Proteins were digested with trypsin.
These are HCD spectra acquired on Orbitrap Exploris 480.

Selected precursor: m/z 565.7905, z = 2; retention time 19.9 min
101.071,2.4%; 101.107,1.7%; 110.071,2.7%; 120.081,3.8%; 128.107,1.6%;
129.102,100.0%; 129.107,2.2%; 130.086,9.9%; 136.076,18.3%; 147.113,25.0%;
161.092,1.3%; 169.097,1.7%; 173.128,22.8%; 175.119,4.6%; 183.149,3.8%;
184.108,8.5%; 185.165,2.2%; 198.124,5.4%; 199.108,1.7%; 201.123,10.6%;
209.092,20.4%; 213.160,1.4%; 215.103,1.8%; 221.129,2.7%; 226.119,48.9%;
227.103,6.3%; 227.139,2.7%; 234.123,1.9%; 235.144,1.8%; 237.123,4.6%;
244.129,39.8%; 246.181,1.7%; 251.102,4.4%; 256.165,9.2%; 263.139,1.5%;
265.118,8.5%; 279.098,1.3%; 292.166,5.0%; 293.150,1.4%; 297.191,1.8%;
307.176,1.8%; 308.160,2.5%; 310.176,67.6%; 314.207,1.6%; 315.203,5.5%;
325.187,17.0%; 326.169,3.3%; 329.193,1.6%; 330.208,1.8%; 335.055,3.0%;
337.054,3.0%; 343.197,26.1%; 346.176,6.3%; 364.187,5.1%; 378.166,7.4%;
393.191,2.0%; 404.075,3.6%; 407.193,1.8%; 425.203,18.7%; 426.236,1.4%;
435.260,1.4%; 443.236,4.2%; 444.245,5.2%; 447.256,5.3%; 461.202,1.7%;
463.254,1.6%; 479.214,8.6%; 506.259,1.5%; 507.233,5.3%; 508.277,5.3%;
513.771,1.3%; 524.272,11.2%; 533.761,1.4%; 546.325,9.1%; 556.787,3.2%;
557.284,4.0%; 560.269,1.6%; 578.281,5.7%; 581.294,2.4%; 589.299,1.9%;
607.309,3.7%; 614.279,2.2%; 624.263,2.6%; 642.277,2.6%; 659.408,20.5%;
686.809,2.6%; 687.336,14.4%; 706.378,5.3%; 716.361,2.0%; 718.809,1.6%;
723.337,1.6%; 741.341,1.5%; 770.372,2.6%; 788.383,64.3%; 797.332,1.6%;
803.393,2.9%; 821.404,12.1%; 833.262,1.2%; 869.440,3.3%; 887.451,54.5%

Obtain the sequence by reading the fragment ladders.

The precursor has m/z 565.7905 and charge 2+, which gives a neutral mass of 1129.566 Da.

y series, read from the C-terminus, starting from water plus a proton (19.018):
y1 147.113: +128.095 = K
y2 310.176: +163.063 = Y
y3 425.203: +115.027 = D
y4 524.272: +99.069 = V
y5 687.336: +163.064 = Y
y6 788.383: +101.047 = T
y7 887.451: +99.068 = V
Delta mass, final y ion to intact peptide (MH+): 243.12 = a gap that could be D + K, or R + S

Beginning at a proton (1.007), read the b ions from the N-terminus:
b2 244.129: +243.122 = a gap that could be D + K, or R + S
b3 343.197: +99.068 = V
b4 444.245: +101.048 = T
b5 607.309: +163.064 = Y
b6 706.378: +99.069 = V
b7 821.404: +115.026 = D
MH+ minus water minus the last b ion: 291.16 = a gap that could be K + Y

Sequence with mass gaps: [243.122 Da]VTYVDYK.

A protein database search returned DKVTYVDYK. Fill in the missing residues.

- DK: calculated 243.122, observed 243.122
Peptide mass: 1129.566 Da (calculated).

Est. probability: 99%
Fragment ions: 101.107 [imm(K)], 129.102 [y1-H2O], 130.086 [y1-NH3], 136.076 [imm(Y)], 147.113 [y1], 173.128 [internal-VT-CO], 201.123 [internal-VT], 215.103 [internal-VD], 226.119 [b2-H2O], 227.103 [b2-NH3], 235.144 [internal-YV-CO], 237.123 [internal-TY-CO], 244.129 [b2], 251.102 [internal-DY-CO], 263.139 [internal-YV], 265.118 [internal-TY], 279.098 [internal-DY], 292.166 [y2-H2O], 293.150 [y2-NH3], 310.176 [y2], 315.203 [a3], 325.187 [b3-H2O], 326.169 [b3-NH3], 343.197 [b3], 346.176 [internal-VTY-H2O], 364.187 [internal-VTY], 378.166 [internal-YVD], 407.193 [y3-H2O], 425.203 [y3], 426.236 [b4-H2O], 444.245 [b4], 463.254 [internal-VTYV], 479.214 [internal-TYVD], 506.259 [y4-H2O], 508.277 [y8++], 524.272 [y4], 556.787 [parent-H2O++], 557.284 [parent-H2O++ iso1], 589.299 [b5-H2O], 607.309 [b5], 687.336 [y5], 706.378 [b6], 770.372 [y6-H2O], 788.383 [y6], 803.393 [b7-H2O], 821.404 [b7], 869.440 [y7-H2O], 887.451 [y7]